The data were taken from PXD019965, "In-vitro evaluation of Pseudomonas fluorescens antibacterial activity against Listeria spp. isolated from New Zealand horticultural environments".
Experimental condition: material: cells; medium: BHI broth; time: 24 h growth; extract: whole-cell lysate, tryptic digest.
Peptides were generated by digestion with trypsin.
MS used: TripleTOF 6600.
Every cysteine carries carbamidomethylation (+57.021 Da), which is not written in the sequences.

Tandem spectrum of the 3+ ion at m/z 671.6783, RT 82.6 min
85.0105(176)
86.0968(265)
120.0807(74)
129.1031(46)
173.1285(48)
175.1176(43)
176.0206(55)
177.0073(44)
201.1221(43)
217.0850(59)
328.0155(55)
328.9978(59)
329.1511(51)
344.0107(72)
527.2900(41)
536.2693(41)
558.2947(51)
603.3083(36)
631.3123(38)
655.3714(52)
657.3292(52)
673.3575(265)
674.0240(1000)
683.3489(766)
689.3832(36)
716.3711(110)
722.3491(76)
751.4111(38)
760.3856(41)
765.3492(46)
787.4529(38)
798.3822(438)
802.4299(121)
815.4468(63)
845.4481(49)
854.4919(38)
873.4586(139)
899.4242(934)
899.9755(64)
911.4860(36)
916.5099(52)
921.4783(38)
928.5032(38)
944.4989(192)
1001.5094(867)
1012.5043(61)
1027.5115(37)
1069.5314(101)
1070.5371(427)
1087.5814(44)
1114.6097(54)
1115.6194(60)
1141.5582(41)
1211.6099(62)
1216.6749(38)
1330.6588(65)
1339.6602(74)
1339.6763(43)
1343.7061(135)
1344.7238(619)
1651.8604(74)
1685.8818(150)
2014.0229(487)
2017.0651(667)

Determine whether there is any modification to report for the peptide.
The answer is no.

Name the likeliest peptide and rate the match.
* LRAEGFQAAGITDPTRYF (confident)

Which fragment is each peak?
y7 = 899.4242; b10 = 1001.5094; y5 = 683.3489; y6 = 798.3822; imm. L/I = 86.0968; b9 = 944.4989; b8 = 873.4586; b7 = 802.4299; y9 = 1069.5314; y12 = 1339.6602; imm. F = 120.0807; b13 = 1330.6588; y11 = 1211.6099; y8 = 1012.5043; b11 13C = 1115.6194; b11 = 1114.6097; b6-NH3 = 657.3292; y2 = 329.1511; b5 = 527.2900

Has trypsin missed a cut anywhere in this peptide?
Total missed: 2 (after R2 and R16).

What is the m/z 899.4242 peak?
m/z 899.4242 is assigned as y7, that is, the last 7 residues (TDPTRYF), charge 1+.